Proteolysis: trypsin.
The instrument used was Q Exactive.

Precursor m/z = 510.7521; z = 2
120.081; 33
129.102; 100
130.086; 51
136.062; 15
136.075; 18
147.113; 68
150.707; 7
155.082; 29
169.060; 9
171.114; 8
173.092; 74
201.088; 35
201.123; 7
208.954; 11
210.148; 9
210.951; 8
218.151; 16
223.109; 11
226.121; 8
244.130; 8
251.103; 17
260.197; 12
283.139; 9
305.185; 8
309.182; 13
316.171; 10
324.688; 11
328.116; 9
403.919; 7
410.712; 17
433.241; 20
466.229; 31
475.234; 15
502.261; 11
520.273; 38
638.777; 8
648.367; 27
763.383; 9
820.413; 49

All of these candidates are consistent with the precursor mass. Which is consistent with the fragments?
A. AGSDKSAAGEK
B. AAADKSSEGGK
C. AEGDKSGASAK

(C)
Ion types: b and y; matched: 2 for A, 2 for B and 11 for C.

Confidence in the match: 0.99
Matched peaks: 147.113: y1 +K | 218.151: y2 +A | 305.185: y3 +S | 433.241: y5 +GA | 520.273: y6 +S | 648.367: y7 +K | 324.688: y7^2+ | 820.413: y9 +GD | 410.712: y9^2+ | 475.234: y10^2+ +E | 201.088: b2 +AE | 129.102: y1-18 | 130.086: y1-17 | 201.123: y2-17 | 502.261: y6-18 | 316.171: y7-17^2+ | 466.229: y10-18^2+ | 173.092: a2 | 244.130: int(DK)